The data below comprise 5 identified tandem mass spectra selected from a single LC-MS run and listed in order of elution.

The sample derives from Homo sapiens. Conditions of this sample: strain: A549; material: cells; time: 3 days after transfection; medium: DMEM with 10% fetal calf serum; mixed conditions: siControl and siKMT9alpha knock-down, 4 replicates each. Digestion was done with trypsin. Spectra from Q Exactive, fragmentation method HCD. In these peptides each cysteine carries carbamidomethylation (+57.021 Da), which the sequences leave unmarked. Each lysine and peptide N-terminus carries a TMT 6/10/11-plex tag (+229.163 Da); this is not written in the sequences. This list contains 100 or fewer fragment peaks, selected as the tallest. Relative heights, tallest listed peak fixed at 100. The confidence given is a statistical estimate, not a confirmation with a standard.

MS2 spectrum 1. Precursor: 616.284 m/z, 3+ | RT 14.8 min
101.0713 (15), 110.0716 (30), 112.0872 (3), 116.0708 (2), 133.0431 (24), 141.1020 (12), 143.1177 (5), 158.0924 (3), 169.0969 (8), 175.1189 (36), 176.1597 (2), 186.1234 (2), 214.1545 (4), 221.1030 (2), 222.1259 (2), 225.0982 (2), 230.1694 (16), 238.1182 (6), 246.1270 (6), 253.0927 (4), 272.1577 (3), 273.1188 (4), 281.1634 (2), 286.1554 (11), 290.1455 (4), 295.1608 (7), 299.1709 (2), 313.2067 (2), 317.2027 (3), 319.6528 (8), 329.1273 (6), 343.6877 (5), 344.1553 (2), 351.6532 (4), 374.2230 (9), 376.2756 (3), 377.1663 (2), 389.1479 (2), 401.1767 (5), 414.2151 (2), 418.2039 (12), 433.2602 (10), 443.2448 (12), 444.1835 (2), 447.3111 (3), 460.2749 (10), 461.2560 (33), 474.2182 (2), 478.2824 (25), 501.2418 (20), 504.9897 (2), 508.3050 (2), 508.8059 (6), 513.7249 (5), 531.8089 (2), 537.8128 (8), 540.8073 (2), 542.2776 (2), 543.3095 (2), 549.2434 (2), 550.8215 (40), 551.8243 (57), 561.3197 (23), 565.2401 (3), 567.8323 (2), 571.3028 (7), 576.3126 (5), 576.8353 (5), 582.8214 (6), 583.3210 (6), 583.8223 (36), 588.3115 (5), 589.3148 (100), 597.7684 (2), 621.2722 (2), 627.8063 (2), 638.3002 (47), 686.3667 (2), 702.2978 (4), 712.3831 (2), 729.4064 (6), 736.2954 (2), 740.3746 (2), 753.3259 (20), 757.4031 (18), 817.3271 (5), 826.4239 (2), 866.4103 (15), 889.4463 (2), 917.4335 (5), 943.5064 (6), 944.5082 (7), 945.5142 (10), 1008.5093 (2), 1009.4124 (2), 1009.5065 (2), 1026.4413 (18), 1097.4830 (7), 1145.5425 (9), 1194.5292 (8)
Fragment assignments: y1 at 175.1189, y2 at 290.1455, y3 at 418.2039, y4 at 565.2401, y5 at 702.2978, y5 2+ at 351.6532, y6 at 817.3271, b1 at 317.2027, b2 at 374.2230, b3 at 461.2560, b4 at 589.3148, b5 at 686.3667, b6 at 757.4031, b7 at 917.4335, b9 at 1145.5425, y1-NH3 at 158.0924, y2-NH3 at 273.1188, y3-NH3 at 401.1767, y4-CH4SO at 501.2418, y5-CH4SO at 638.3002, y5-CH4SO 2+ at 319.6528, y6-CH4SO at 753.3259, y7-CH4SO at 866.4103, y8-CH4SO at 1026.4413, y9-CH4SO at 1097.4830, y10-CH4SO at 1194.5292, b3-H2O at 443.2448, b4-H2O at 571.3028, b6-NH3 at 740.3746, a3 at 433.2602, a4 at 561.3197, a6 at 729.4064, int PAC at 329.1273, int CLD at 389.1479, immonium Q at 101.0713, immonium H at 110.0716, immonium R-NH3 at 112.0872, immonium C(cam) at 133.0431, cleaved tag at 230.1694
Suggested sequence: SGSQPACLDHM[Oxidation]QDR
Match confidence: almost certain, 99%
PTMs: oxidation on M11 | Organism: Homo sapiens

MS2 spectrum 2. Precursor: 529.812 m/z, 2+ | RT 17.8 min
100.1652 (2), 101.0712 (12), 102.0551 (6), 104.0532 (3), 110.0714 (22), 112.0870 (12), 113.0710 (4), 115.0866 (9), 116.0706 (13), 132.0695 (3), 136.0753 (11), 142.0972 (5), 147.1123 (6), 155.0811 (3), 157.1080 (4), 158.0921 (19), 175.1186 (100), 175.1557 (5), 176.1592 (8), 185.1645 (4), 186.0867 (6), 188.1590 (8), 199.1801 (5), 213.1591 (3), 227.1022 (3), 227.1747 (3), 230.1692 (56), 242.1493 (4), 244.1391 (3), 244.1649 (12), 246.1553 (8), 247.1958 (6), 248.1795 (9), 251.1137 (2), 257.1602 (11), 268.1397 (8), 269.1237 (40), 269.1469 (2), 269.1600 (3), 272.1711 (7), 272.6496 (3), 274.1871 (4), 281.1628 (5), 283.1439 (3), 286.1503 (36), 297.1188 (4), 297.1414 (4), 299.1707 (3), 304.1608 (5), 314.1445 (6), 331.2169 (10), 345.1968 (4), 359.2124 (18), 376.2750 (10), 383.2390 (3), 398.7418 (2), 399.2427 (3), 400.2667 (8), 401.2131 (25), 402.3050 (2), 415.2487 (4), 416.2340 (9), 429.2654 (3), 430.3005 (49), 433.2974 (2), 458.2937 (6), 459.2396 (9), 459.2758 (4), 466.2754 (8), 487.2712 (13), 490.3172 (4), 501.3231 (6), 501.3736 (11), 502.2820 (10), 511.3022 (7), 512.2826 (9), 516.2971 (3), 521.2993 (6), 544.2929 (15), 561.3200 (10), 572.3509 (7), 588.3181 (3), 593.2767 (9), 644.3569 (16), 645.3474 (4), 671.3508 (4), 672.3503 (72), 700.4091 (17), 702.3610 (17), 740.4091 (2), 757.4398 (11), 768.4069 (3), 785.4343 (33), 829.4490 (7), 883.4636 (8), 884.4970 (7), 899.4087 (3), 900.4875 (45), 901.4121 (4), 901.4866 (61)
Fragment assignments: y1 at 175.1186, y2 at 274.1871, y5 at 572.3509, y6 at 700.4091, b1 at 359.2124, b2 at 487.2712, b3 at 544.2929, b4 at 672.3503, b5 at 785.4343, b6 at 884.4970, y1-H2O at 157.1080, y1-NH3 at 158.0921, y2-NH3 at 257.1602, b5-NH3 at 768.4069, a1 at 331.2169, a2 at 459.2758, a3 at 516.2971, a4 at 644.3569, a5 at 757.4398, prec-NH3 2+ at 521.2993, int GQL at 299.1707, int QGQ at 314.1445, immonium Q at 101.0712, immonium E at 102.0551, immonium R-NH3 at 112.0870, cleaved tag at 230.1692
Suggested sequence: EQGQLVR
Match confidence: almost certain, 98%
PTMs: only the fixed ones | Organism: Homo sapiens

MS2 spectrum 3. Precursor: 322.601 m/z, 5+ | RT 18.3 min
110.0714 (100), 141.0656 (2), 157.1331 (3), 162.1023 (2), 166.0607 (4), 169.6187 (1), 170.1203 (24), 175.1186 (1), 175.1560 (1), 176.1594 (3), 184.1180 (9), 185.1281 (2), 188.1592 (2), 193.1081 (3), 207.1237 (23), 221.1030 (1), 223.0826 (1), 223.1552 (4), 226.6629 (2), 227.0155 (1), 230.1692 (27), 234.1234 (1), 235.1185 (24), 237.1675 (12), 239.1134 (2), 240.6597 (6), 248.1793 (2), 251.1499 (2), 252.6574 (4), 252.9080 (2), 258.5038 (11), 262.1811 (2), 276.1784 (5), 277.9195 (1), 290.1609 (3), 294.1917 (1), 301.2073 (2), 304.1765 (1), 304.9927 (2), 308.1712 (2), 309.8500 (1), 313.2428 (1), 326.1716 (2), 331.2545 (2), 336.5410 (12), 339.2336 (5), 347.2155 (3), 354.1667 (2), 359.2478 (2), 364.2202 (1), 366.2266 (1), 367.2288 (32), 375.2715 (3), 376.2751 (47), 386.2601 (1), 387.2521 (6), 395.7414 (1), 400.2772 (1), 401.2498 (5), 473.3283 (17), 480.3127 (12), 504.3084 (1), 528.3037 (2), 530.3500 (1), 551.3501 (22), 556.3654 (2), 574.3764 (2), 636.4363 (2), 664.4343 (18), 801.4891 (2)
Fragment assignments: y1 at 376.2751, y2 at 473.3283, y2 2+ at 237.1675, y3 at 574.3764, b1 at 367.2288, b1 2+ at 184.1180, b2 at 480.3127, b2 2+ at 240.6597, b3 at 551.3501, b3 2+ at 276.1784, b4 at 664.4343, b5 at 801.4891, b5 2+ at 401.2498, y1-NH3 at 359.2478, y3-H2O at 556.3654, y4-H2O 2+ at 347.2155, y5-H2O 2+ at 395.7414, a1 at 339.2336, a4 at 636.4363, int LA-CO at 157.1331, int LA at 185.1281, int HP-CO at 207.1237, int HT-H2O at 221.1030, int LH-CO at 223.1552, int HP at 235.1185, int HT at 239.1134, int LH at 251.1499, immonium H at 110.0714, cleaved tag at 230.1692
Suggested sequence: HLALHPHTPK
Match confidence: almost certain, 99%
PTMs: only the fixed ones | Organism: Homo sapiens

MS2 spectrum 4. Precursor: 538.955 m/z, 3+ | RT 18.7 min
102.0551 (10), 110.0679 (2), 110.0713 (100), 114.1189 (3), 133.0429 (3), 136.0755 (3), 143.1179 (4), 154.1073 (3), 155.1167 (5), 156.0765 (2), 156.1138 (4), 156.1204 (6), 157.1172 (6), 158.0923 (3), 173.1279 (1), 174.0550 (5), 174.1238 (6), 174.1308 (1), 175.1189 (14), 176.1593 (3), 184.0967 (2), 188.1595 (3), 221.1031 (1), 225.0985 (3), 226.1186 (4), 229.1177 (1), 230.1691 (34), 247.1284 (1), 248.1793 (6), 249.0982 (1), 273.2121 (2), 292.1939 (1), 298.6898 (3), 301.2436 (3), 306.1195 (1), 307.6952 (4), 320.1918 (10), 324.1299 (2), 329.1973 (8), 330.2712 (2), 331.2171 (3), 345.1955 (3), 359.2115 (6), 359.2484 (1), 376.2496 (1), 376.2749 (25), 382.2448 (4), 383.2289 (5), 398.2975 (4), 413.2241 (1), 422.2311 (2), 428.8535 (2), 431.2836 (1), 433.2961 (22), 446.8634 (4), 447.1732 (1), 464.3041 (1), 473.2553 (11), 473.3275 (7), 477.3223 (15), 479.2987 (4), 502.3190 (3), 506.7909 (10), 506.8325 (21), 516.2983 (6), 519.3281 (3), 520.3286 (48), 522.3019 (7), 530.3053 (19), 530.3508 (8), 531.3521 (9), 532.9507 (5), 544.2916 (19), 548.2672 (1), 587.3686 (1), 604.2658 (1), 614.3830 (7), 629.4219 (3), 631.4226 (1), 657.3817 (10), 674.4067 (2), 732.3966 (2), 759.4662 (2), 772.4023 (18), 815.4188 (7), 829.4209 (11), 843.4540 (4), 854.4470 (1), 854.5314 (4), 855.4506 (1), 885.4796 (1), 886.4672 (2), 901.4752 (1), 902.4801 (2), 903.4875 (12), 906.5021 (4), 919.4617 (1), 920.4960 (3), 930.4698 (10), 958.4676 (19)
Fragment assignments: y1 at 376.2749, y2 at 433.2961, y3 at 520.3286, y4 2+ at 329.1973, y6 at 843.4540, y6 2+ at 422.2311, b1 at 359.2115, b2 at 473.2553, b3 at 544.2916, b4 at 657.3817, b5 at 772.4023, b6 at 829.4209, b7 at 958.4676, b8 2+ at 548.2672, y1-NH3 at 359.2484, y3-H2O at 502.3190, y4-H2O 2+ at 320.1918, y6-H2O 2+ at 413.2241, a1 at 331.2171, a3 at 516.2983, a7 at 930.4698, prec-H2O 3+ at 532.9507, int HS at 225.0985, int ID at 229.1177, int GEH-H2O at 306.1195, int GEH at 324.1299, immonium E at 102.0551, immonium H at 110.0713, cleaved tag at 230.1691
Suggested sequence: ENAIDGEHSGK
Match confidence: almost certain, 99%
PTMs: only the fixed ones | Organism: Homo sapiens

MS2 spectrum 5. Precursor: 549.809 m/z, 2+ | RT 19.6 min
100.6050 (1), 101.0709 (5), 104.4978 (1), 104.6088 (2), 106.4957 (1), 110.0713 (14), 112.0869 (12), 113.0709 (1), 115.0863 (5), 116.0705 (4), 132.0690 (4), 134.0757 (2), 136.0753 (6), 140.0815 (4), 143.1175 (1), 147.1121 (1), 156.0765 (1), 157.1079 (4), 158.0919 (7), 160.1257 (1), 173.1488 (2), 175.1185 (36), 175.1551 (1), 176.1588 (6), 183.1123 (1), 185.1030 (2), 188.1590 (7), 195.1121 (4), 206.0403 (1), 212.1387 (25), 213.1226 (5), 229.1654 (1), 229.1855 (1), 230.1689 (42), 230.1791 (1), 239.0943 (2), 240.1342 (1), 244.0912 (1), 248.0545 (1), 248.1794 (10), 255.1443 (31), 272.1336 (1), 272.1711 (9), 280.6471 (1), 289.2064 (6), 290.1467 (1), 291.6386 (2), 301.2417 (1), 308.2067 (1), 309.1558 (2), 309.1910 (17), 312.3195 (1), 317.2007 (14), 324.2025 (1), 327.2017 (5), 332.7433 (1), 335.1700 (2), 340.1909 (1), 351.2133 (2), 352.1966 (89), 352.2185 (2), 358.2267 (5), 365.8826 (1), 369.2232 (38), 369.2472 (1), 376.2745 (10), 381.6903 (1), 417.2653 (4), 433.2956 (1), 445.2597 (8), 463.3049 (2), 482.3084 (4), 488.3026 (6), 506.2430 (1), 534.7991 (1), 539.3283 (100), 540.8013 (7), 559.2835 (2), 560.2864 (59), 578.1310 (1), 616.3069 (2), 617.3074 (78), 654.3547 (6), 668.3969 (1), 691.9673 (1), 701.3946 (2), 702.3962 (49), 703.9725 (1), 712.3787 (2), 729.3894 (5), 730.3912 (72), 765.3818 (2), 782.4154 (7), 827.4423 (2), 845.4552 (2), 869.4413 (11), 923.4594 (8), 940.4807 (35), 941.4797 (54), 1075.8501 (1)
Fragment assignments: y1 at 175.1185, y2 at 272.1711, y3 at 369.2232, y4 at 482.3084, y5 at 539.3283, y6 at 654.3547, y7 at 782.4154, b1 at 317.2007, b2 at 445.2597, b3 at 560.2864, b4 at 617.3074, b5 at 730.3912, b6 at 827.4423, y1-H2O at 157.1079, y1-NH3 at 158.0919, y2-NH3 at 255.1443, y3-H2O at 351.2133, y3-NH3 at 352.1966, y7-NH3 at 765.3818, b5-H2O at 712.3787, a1 at 289.2064, a2 at 417.2653, a5 at 702.3962, prec-H2O 2+ at 540.8013, int PP at 195.1121, int QD at 244.0912, immonium Q at 101.0709, immonium R-NH3 at 112.0869, cleaved tag at 230.1689
Suggested sequence: SQDGLPPR
Match confidence: almost certain, 99%
PTMs: only the fixed ones | Organism: Homo sapiens